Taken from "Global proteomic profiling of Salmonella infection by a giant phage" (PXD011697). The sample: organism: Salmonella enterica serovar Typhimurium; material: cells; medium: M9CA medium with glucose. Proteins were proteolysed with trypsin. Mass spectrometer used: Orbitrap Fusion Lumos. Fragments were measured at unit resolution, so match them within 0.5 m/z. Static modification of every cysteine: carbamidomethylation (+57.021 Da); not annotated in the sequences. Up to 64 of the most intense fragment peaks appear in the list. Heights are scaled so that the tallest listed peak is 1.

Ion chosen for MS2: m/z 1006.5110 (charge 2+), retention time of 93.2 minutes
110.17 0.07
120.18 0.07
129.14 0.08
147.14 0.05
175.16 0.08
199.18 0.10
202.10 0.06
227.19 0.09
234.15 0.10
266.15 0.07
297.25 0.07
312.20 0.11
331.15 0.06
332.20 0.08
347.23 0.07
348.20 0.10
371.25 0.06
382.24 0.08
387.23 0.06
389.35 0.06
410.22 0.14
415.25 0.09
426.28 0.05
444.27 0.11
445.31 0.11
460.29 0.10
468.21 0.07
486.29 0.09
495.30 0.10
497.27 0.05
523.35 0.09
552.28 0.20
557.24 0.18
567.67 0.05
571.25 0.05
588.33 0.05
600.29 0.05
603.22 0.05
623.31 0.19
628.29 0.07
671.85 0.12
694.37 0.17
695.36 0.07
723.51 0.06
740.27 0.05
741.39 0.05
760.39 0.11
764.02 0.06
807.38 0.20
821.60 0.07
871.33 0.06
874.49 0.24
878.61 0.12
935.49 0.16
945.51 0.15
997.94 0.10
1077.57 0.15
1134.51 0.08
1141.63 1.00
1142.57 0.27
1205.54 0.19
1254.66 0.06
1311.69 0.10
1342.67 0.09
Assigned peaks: 110.17: Imm-H, 120.18: Imm-F, 129.14: y1-H2O, 147.14: y1, 234.15: y2, 331.15: y3-NH3, 348.20: y3, 371.25: b4, 468.21: b5-H2O, 486.29: b5, 495.30: y4, 552.28: y5, 557.24: b6, 623.31: y6, 671.85: y13^2+, 694.37: y7, 695.36: y7 M+1, 764.02: y15^2+, 807.38: y8 or b8, 821.60: y16^2+, 878.61: y9, 935.49: b9, 1077.57: y11, 1134.51: b11, 1205.54: y12 or b12, 1342.67: y13
Best match: AAIDDAIHQAQALAAGFNSK
Confidence: 99%
Molecular formula: C87H138N26O29
Calculated monoisotopic mass: 2011.0123 Da
Share of listed intensity explained: 40%
Bond coverage: 13 of 19
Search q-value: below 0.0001